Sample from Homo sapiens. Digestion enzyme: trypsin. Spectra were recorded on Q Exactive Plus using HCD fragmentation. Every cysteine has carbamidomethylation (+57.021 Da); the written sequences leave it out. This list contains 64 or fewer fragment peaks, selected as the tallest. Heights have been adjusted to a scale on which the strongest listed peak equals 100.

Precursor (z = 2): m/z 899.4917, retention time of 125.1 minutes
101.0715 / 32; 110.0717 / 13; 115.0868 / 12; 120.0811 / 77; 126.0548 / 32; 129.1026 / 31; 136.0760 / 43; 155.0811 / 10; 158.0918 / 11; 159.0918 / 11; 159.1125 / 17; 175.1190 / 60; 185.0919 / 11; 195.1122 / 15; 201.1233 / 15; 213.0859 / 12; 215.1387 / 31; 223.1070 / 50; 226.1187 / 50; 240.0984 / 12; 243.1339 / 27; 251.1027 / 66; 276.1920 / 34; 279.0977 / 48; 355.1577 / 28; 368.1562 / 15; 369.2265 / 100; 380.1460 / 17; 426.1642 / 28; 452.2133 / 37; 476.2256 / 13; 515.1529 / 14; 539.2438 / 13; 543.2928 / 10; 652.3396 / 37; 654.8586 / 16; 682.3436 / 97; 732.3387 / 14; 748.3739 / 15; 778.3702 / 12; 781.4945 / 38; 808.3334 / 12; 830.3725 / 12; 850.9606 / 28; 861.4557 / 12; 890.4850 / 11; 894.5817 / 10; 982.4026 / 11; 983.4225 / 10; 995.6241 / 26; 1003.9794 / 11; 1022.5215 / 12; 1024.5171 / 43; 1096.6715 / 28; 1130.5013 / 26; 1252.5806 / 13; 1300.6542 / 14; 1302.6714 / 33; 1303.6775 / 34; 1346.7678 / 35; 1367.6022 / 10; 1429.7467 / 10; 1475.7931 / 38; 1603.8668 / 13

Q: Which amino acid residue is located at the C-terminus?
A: Arginine (R).

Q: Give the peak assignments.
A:
175.1190 → y1 +R
369.2265 → y3 +PP
781.4945 → y7
894.5817 → y8 +I
995.6241 → y9 +T
1096.6715 → y10 +T
1346.7678 → y12 +SY
1475.7931 → y13 +E
1603.8668 → y14 +Q
850.9606 → y15++ +P
195.1122 → b2 +PP
452.2133 → b4 +QE
539.2438 → b5 +S
1429.7467 → b13
158.0918 → y1-NH3
890.4850 → precursor-H2O++
355.1577 → internal PQE
380.1460 → internal ESY
101.0715 → immonium Q
136.0760 → immonium Y

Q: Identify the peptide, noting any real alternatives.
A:
1) PPQESYTTITVLVPPR [99%]

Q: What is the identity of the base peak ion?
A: m/z 369.2265 is y3: the last 3 residues (PPR), charge 1+.